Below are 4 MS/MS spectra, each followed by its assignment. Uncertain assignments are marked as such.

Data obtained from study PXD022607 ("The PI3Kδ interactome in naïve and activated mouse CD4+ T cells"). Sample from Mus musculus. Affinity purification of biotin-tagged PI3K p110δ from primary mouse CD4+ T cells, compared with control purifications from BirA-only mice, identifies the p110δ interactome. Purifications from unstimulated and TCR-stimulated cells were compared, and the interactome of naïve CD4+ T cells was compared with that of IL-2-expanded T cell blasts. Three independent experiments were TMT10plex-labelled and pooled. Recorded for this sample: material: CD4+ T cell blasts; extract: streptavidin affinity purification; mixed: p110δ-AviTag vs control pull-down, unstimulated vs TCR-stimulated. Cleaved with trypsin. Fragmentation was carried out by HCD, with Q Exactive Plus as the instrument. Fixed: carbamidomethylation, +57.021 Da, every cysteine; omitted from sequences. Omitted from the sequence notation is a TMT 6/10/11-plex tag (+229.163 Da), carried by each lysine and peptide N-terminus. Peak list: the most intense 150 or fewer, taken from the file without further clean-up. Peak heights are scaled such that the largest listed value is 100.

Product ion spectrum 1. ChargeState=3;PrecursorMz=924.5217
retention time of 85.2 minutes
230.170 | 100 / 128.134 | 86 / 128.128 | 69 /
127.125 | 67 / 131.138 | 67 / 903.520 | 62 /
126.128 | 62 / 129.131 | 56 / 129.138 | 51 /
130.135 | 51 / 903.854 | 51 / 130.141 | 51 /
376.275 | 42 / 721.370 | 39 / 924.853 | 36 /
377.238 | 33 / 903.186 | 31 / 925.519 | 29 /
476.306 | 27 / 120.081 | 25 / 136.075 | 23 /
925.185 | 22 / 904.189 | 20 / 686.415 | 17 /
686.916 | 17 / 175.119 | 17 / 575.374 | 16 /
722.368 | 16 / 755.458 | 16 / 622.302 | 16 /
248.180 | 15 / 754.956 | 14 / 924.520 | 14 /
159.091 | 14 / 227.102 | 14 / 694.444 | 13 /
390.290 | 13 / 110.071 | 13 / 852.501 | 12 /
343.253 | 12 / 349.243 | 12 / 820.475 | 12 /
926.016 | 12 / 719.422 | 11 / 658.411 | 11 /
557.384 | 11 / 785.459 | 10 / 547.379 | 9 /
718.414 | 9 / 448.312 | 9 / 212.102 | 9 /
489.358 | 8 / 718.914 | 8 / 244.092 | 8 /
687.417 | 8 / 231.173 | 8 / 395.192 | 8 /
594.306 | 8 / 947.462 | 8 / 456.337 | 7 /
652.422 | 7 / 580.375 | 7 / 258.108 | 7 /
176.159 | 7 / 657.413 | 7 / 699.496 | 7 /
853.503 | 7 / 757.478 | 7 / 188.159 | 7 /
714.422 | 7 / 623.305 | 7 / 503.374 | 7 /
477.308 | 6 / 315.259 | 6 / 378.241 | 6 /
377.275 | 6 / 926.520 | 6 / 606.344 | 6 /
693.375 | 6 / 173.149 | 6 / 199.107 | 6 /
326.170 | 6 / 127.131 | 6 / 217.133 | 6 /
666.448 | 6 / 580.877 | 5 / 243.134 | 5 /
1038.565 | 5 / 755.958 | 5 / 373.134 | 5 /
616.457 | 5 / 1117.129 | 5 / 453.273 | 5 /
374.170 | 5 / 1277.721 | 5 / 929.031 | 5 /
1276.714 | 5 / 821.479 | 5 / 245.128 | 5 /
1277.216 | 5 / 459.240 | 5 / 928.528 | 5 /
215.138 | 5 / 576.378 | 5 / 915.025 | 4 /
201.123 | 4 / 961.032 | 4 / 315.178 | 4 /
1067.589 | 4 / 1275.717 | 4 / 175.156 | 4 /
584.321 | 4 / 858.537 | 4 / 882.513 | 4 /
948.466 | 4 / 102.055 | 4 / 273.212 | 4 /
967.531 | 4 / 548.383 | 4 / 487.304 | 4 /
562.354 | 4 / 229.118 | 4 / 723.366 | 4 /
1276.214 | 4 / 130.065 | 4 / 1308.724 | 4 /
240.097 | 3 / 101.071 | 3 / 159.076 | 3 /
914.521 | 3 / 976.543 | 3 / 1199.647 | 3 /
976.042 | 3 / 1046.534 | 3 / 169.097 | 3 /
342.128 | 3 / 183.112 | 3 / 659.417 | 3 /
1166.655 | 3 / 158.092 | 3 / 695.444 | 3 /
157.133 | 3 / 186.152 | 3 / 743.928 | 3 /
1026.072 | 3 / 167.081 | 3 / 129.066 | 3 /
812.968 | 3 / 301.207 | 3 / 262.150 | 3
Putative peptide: FVVM(ox)VTPEDLKAN(deam)AEYIK (high)
Share of listed intensity explained: 66%; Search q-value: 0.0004
Ion assignments:
376.275: y1
489.358: y2
652.422: y3
852.501: y5
967.531: y6
1038.565: y7
754.956: y9++
976.042: y13++
377.238: b1
476.306: b2
575.374: b3
658.411: b4-CH4SO
757.478: b5-CH4SO
1199.647: b9-CH4SO
349.243: a1
448.312: a2
547.379: a3
903.186: p-CH4SO+++
924.520: p+++
258.108: int AN(deam)A
342.128: int PED
657.413: int DLKA
102.055: imm(E)
120.081: imm(F)
136.075: imm(Y)
230.170: whole tag
126.128: tag reporter
127.125: tag reporter
127.131: tag reporter
128.128: tag reporter
128.134: tag reporter
129.131: tag reporter
129.138: tag reporter
130.135: tag reporter
130.141: tag reporter
131.138: tag reporter
231.173: whole tag isotope
377.275: y1 isotope
378.241: b1 isotope
477.308: b2 isotope
548.383: a3 isotope
576.378: b3 isotope
659.417: b4-CH4SO isotope
755.458: y9++ isotope
755.958: y9++ 2nd isotope
853.503: y5 isotope
903.520: p-CH4SO+++ isotope
903.854: p-CH4SO+++ 2nd isotope
904.189: p-CH4SO+++ 3rd isotope
924.853: p+++ isotope
925.185: p+++ 2nd isotope
925.519: p+++ 3rd isotope
976.543: y13++ isotope

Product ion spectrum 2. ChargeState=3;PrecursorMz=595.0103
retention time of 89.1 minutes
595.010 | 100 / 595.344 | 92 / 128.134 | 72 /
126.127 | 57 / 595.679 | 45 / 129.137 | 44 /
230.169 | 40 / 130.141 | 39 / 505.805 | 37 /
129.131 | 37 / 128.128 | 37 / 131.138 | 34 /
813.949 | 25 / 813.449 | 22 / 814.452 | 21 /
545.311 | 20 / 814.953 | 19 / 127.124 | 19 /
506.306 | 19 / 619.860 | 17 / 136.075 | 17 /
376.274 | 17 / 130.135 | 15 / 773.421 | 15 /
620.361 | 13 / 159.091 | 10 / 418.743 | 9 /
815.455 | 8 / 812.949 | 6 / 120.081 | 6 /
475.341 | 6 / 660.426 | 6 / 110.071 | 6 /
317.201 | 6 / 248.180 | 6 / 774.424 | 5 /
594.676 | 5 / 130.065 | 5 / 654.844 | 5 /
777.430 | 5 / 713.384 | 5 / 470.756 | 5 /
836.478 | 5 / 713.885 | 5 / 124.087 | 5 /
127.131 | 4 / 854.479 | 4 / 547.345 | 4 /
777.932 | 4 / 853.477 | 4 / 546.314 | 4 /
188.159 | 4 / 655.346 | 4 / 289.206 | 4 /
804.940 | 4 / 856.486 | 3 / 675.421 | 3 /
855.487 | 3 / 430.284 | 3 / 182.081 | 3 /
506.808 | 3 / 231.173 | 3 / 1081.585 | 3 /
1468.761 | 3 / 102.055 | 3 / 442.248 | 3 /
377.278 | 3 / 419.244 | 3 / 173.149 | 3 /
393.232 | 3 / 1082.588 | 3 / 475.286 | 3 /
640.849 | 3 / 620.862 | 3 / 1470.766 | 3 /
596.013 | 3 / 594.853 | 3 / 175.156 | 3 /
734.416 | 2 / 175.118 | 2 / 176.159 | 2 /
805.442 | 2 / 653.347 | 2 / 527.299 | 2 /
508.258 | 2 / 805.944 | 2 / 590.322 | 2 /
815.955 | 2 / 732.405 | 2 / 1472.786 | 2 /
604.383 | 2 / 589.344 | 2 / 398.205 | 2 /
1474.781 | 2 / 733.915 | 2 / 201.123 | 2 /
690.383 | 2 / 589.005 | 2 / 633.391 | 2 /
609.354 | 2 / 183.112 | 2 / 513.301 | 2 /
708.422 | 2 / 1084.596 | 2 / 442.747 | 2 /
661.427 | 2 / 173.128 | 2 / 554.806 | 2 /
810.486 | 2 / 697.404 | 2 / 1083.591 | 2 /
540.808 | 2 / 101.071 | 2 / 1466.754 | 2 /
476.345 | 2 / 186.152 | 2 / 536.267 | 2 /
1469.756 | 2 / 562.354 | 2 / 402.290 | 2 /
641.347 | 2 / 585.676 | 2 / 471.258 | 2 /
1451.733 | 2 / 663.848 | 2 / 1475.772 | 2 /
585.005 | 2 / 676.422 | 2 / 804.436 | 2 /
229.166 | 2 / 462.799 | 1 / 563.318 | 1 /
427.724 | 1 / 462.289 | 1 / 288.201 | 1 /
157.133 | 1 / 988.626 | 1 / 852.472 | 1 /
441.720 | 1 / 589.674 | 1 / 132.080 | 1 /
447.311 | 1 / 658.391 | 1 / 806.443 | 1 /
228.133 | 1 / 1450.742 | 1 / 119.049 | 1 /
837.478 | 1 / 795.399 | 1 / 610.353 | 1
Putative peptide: no peptide assigned

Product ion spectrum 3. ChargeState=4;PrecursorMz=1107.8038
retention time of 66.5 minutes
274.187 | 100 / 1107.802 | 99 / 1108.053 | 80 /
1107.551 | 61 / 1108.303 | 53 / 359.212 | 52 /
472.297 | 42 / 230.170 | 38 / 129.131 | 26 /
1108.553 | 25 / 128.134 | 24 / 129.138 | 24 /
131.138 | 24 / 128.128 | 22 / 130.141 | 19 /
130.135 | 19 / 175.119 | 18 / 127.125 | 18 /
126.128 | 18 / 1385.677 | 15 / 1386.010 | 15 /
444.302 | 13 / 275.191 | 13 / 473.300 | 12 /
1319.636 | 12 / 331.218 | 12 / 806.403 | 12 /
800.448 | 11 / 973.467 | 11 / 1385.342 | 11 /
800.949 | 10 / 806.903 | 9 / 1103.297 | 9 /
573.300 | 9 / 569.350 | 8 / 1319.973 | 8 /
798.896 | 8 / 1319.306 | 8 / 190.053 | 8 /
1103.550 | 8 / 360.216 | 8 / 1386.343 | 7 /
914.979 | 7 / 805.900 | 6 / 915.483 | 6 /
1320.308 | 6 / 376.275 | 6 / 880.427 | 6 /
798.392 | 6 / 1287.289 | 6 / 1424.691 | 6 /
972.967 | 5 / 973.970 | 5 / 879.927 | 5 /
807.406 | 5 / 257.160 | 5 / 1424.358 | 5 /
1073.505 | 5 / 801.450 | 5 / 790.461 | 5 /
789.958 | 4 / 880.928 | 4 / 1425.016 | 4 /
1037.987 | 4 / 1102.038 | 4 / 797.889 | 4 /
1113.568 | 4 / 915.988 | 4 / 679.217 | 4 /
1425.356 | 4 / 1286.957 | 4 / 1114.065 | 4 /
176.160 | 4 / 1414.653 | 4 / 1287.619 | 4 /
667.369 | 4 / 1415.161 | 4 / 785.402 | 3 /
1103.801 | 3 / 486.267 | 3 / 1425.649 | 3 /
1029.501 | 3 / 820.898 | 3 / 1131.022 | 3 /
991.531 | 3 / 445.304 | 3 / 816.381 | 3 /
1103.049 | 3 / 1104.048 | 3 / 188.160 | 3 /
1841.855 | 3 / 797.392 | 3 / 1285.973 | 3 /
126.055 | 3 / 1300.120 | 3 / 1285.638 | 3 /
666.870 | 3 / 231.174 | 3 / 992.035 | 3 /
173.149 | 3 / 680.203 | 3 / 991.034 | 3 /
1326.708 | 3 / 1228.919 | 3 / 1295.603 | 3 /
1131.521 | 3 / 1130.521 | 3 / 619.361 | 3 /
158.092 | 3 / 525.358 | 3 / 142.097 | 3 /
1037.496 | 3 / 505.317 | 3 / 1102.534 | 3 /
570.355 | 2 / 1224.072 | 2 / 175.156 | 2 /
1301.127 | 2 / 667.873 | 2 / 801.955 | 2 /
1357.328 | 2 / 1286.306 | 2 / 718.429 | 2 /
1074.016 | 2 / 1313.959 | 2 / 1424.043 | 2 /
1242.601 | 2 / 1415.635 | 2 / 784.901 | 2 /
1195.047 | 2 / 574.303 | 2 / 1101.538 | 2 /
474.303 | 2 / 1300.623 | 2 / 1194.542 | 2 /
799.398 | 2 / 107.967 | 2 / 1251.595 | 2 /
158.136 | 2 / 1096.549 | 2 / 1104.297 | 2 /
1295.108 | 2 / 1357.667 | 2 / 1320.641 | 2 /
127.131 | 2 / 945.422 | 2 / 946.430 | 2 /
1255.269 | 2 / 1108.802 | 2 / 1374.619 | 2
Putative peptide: ELPPPSEEIKTGEDEDEEDNDALLKENESPDVR picked at isotope +2 (fairly high)
Share of listed intensity explained: 46%; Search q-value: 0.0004; Protein's organism: Mus musculus
Ion assignments:
175.119: y1
274.187: y2
486.267: y4
573.300: y5
816.381: y7
945.422: y8
800.448: y12++
914.979: y14++
1101.538: y17++
359.212: b1
472.297: b2
569.350: b3
789.958: b10++
991.034: b14++
158.092: y1-NH3
257.160: y2-NH3
1415.635: y23-H2O++
331.218: a1
444.302: a2
230.170: whole tag
126.128: tag reporter
127.125: tag reporter
127.131: tag reporter
128.128: tag reporter
128.134: tag reporter
129.131: tag reporter
129.138: tag reporter
130.135: tag reporter
130.141: tag reporter
131.138: tag reporter
231.174: whole tag isotope
275.191: y2 isotope
360.216: b1 isotope
445.304: a2 isotope
473.300: b2 isotope
474.303: b2 2nd isotope
570.355: b3 isotope
574.303: y5 isotope
790.461: b10++ isotope
800.949: y12++ isotope
801.450: y12++ 2nd isotope
801.955: y12++ 3rd isotope
915.483: y14++ isotope
915.988: y14++ 2nd isotope
946.430: y8 isotope
991.531: b14++ isotope
992.035: b14++ 2nd isotope
1102.038: y17++ isotope
1102.534: y17++ 2nd isotope

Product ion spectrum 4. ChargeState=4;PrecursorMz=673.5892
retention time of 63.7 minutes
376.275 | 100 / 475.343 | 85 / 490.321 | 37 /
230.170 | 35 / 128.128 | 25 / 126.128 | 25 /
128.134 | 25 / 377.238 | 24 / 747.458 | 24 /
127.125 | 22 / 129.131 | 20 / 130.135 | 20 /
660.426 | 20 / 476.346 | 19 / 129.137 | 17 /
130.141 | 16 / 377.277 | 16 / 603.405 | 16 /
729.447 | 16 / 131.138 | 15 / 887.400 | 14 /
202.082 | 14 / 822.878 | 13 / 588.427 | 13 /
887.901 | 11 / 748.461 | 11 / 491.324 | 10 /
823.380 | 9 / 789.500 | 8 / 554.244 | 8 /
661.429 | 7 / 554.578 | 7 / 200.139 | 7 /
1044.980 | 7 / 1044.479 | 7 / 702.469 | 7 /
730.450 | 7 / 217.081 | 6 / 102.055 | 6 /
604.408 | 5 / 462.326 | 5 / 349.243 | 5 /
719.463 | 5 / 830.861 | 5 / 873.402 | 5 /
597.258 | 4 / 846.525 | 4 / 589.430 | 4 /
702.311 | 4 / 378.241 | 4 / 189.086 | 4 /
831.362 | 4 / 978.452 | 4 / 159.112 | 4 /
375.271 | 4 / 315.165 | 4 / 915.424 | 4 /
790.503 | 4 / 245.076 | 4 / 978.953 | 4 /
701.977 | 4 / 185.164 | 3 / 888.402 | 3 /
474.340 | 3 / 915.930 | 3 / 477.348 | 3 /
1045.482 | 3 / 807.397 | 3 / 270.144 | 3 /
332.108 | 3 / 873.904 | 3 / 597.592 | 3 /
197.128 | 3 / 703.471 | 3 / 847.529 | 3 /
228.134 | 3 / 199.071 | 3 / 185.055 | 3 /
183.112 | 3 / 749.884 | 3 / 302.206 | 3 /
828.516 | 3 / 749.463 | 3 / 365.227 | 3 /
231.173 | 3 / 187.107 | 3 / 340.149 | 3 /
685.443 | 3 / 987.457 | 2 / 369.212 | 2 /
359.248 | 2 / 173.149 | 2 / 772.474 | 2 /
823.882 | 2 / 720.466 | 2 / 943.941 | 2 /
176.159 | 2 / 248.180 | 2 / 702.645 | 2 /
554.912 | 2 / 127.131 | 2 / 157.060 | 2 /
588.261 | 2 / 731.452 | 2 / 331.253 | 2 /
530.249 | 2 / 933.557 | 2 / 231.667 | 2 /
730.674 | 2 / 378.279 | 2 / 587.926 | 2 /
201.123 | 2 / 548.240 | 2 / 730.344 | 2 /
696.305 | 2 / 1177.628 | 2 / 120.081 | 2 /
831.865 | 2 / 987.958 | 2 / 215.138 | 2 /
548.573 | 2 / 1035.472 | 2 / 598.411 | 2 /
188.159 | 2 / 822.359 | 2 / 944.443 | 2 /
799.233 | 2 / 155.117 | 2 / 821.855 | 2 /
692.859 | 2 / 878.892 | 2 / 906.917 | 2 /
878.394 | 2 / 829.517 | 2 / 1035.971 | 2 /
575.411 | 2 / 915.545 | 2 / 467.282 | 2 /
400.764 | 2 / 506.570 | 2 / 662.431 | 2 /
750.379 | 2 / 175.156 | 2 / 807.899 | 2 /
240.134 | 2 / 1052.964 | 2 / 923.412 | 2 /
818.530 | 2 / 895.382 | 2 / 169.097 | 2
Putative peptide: FIIGSVSEDNSEDEISNLVK and a calcium ion in place of two protons (+37.947 Da), position not fixed by the fragments (fairly high)
Protein's organism: Mus musculus
Ion assignments:
376.275: y1
475.343: y2
588.427: y3
702.469: y4
789.500: y5
923.412: y14++
377.238: b1
490.321: b2
603.405: b3
660.426: b4
747.458: b5
846.525: b6
933.557: b7
1177.628: b9
359.248: y1-NH3
685.443: y4-NH3
772.474: y5-NH3
729.447: b5-H2O
828.516: b6-H2O
915.545: b7-H2O
349.243: a1
462.326: a2
575.411: a3
719.463: a5
818.530: a6
159.112: int SV-CO
169.097: int SV-H2O
183.112: int IS-H2O
187.107: int SV
189.086: int SE-CO
199.071: int SE-H2O
200.139: int NL-CO
201.123: int IS
202.082: int NS
217.081: int SE
228.134: int NL
245.076: int ED
315.165: int ISN
332.108: int SED
102.055: imm(E)
120.081: imm(F)
230.170: whole tag
126.128: tag reporter
127.125: tag reporter
127.131: tag reporter
128.128: tag reporter
128.134: tag reporter
129.131: tag reporter
129.137: tag reporter
130.135: tag reporter
130.141: tag reporter
131.138: tag reporter
231.173: whole tag isotope
377.277: y1 isotope
378.241: b1 isotope
378.279: y1 2nd isotope
476.346: y2 isotope
477.348: y2 2nd isotope
491.324: b2 isotope
589.430: y3 isotope
604.408: b3 isotope
661.429: b4 isotope
662.431: b4 2nd isotope
703.471: y4 isotope
720.466: a5 isotope
730.450: b5-H2O isotope
731.452: b5-H2O 2nd isotope
748.461: b5 isotope
749.463: b5 2nd isotope
790.503: y5 isotope
829.517: b6-H2O isotope
847.529: b6 isotope